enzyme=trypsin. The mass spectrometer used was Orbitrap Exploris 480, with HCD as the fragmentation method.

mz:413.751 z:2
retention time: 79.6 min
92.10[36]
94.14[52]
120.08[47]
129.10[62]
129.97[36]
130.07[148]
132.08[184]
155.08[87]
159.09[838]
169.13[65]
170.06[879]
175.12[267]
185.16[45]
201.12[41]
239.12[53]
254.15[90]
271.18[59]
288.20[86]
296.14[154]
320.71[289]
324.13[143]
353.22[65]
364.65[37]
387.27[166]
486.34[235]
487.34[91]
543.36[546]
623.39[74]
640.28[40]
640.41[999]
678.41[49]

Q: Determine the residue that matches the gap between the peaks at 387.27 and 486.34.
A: The spacing comes out at 99.07. That corresponds to valine (V), residue mass 99.07.

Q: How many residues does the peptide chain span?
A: Peptide length = 7 residues.

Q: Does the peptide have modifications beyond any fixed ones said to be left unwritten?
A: No modifications to list.

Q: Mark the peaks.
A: y1 +R = 175.12; y2 +I = 288.20; y3 +V = 387.27; y4 +V = 486.34; y5 +G = 543.36; y6 +P = 640.41; y6++ = 320.71; y2-NH3 = 271.18; y6-NH3 = 623.39; internal PG = 155.08; internal PGV = 254.15; internal PGVV = 353.22; Imm-W = 159.09

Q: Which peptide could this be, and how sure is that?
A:
1) WPGVVIR	0.99

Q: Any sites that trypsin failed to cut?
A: Missed sites: 0.

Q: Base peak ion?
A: m/z 640.41 is labelled y6, which refers to the last 6 residues (PGVVIR), charge 1+.

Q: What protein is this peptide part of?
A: Carbonic anhydrase/acetyltransferase, isoleucine patch superfamily (paaY, Q1LPI1), residues 38 to 44.

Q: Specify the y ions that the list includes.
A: y1, y2, y3, y4, y5 and y6.